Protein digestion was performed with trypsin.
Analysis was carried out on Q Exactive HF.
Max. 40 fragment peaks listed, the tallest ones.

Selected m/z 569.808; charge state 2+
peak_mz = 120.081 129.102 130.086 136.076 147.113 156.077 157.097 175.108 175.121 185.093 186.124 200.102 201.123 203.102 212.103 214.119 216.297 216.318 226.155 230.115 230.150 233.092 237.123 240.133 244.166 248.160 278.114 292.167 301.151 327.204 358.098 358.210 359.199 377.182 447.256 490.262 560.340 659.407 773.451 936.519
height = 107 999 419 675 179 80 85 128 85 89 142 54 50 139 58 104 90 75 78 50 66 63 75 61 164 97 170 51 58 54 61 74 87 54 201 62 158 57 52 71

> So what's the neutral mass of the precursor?
Subtract 1.00728 from the m/z and multiply the result by 2: 1137.601 Da.

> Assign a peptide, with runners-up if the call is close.
TTYNVIAQTK, firm, 99%

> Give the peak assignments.
129.102 y1-H2O, 130.086 y1-NH3, 136.076 immonium Y, 147.113 y1, 175.108 a2, 185.093 b2-H2O, 186.124 int. NV-CO, 200.102 int. AQ, 203.102 b2, 212.103 int. QT-H2O, 214.119 int. NV, 230.115 int. QT, 230.150 y2-H2O, 248.160 y2, 278.114 int. YN, 301.151 int. AQT, 327.204 int. NVI, 358.210 y3-H2O, 377.182 int. YNV, 447.256 y4, 490.262 int. YNVI, 560.340 y5, 659.407 y6, 773.451 y7, 936.519 y8

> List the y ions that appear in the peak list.
y1, y2, y4, y5, y6, y7 and y8.

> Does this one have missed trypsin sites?
No.

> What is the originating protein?
Probable leucine aminopeptidase 2 (lap2, Q4WFX9, Aspergillus fumigatus), residues 235 to 244; number of other genes with the same peptide: 5.

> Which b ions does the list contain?
b2.